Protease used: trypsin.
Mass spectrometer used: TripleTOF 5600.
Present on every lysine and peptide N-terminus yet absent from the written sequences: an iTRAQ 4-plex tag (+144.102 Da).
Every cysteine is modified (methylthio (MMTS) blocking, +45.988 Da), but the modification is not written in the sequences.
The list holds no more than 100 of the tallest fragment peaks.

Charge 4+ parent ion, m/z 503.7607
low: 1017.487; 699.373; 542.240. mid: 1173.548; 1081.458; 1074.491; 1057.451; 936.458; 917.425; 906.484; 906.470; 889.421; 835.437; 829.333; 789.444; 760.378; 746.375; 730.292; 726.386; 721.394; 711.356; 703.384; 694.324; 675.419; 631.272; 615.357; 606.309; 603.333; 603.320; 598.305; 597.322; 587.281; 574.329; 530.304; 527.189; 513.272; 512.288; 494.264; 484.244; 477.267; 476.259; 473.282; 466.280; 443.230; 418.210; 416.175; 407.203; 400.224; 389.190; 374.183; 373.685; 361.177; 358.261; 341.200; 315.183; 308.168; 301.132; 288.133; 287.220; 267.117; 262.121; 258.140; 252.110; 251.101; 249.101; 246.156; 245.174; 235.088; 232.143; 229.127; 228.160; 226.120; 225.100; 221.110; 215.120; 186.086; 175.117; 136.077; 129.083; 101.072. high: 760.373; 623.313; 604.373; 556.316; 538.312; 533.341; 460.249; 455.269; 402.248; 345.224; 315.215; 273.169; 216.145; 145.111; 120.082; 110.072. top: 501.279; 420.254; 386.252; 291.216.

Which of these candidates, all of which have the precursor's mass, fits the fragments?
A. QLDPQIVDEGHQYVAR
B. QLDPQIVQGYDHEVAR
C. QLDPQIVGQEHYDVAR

QLDPQIVGQEHYDVAR, listed as C. Ion types: b and y; matched: 10 for A, 11 for B and 15 for C.

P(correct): 99%
Peak annotations:
m/z 175.117: y1
m/z 246.156: y2
m/z 345.224: y3
m/z 460.249: y4
m/z 623.313: y5
m/z 760.373: y6
m/z 889.421: y7
m/z 1017.487: y8
m/z 1074.491: y9
m/z 1173.548: y10
m/z 587.281: y10++
m/z 273.169: b1
m/z 386.252: b2
m/z 501.279: b3
m/z 726.386: b5
m/z 229.127: y2-NH3
m/z 443.230: y4-NH3
m/z 1057.451: y9-NH3
m/z 484.244: b3-NH3
m/z 245.174: a1
m/z 358.261: a2
m/z 473.282: a3
m/z 101.072: imm Q
m/z 110.072: imm H
m/z 136.077: imm Y